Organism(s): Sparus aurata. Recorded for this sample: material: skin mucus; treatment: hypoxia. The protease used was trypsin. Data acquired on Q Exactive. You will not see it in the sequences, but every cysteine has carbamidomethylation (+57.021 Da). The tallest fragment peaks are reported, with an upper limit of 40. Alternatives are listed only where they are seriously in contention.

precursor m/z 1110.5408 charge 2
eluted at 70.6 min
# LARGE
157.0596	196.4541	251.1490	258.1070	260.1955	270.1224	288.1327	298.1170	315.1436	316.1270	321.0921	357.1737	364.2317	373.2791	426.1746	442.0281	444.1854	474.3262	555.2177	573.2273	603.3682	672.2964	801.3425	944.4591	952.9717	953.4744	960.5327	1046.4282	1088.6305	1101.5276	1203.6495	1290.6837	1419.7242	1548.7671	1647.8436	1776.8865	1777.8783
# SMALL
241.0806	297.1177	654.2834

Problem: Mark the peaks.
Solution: 260.1955 y2; 373.2791 y3; 474.3262 y4; 603.3682 y5; 960.5327 y8; 1088.6305 y9; 1203.6495 y10; 1290.6837 y11; 1419.7242 y12; 1548.7671 y13; 1647.8436 y14; 1776.8865 y15; 952.9717 y16++; 316.1270 b2; 444.1854 b3; 573.2273 b4; 672.2964 b5; 801.3425 b6; 944.4591 y16-NH3++; 298.1170 b2-H2O; 426.1746 b3-H2O; 555.2177 b4-H2O; 654.2834 b5-H2O; 288.1327 a2; 1101.5276 prec-H2O++; 258.1070 int(QE); 315.1436 int(WQ); 357.1737 int(QEV); 953.4744 y16++ isotope; 1777.8783 y15 isotope

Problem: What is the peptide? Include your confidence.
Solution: EWQEVEESDKTQQETLLK (near certain)